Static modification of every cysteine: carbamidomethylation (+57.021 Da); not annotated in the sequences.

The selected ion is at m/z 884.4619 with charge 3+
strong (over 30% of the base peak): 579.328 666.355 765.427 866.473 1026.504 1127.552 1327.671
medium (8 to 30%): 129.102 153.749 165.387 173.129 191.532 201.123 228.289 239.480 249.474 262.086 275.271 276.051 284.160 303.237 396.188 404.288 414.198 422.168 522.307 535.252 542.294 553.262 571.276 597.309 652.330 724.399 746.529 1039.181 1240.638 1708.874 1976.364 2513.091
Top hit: ESGPSLVKPSQTLSLTCTVSGFSLR (fairly high, 90%)
Formula: C114H191N31O39S
Calculated mass: 2650.3636 Da
Share of listed intensity explained: 63%
Bonds covered: 10 of 24
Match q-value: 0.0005
Observed mass: 2650.364 Da
Stretches of unproven order: E1-L6, V7-L13, F22-R25
Fragment ions: 1127.552 = y10 | 666.355 = y6 | 1026.504 = y9 | 866.473 = y8 | 579.328 = y5 | 1327.671 = y12 | 765.427 = y7 | 262.086 = int TC | 1240.638 = y11 | 553.262 = b6-H2O | 652.330 = b7-H2O | 522.307 = y4 | 173.129 = int SL-CO | 414.198 = int PSQT | 571.276 = b6 | 597.309 = b12-H2O 2+ | 201.123 = int SL

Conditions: Protein digestion was performed with trypsin. Note that the instrument was Q Exactive.